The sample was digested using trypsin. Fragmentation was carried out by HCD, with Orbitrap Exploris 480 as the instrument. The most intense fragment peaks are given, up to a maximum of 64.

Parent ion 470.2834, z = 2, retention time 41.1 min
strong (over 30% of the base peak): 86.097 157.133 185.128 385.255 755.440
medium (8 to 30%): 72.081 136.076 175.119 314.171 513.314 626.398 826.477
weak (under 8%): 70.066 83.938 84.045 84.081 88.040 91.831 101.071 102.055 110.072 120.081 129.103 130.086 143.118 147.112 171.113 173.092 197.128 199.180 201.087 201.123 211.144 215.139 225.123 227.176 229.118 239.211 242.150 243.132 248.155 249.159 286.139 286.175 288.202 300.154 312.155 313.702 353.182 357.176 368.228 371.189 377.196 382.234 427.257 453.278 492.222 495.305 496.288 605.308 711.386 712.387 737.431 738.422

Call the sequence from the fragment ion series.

The uncharged mass of the precursor at m/z 470.2834 (2+) is 938.552 Da.

We read the y series from the C-terminus, starting from water plus a proton (19.018):
y1 175.119: +156.101 = R
y2 288.202: +113.083 = L/I
y3 385.255: +97.053 = P
y4 513.314: +128.059 = Q
y5 626.398: +113.084 = L/I
y6 755.440: +129.042 = E
y7 826.477: +71.037 = A
Last y ion to whole peptide (MH+): 113.08 = L/I

Stepping through the b ions from the N-terminus, beginning from a proton (1.007):
b2 185.128: +184.121 = tentatively A + L/I, order unknown
b3 314.171: +129.043 = E
b4 427.257: +113.086 = L/I

LAELQPLR, calculated mass 938.555 Da, is the peptide that was matched. Caveat: nothing in these steps tells L from I.

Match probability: 0.99
Peak assignments: 70.066 is immonium P, 84.045 is immonium E-H2O, 86.097 is immonium L/I, 101.071 is immonium Q, 102.055 is immonium E, 157.133 is a2+, 173.092 is AE-CO internal, 175.119 is y1+, 185.128 is b2+, 201.087 is AE internal, 211.144 is PL internal, 215.139 is EL-CO internal, 225.123 is EL-H2O internal, 242.150 is LQ internal, 243.132 is EL internal, 286.175 is a3+, 288.202 is y2+, 313.702 is y5++, 314.171 is b3+, 368.228 is y3-NH3+, 385.255 is y3+, 427.257 is b4+, 495.305 is y4-H2O+, 496.288 is y4-NH3+, 513.314 is y4+, 626.398 is y5+, 737.431 is y6-H2O+, 755.440 is y6+, 826.477 is y7+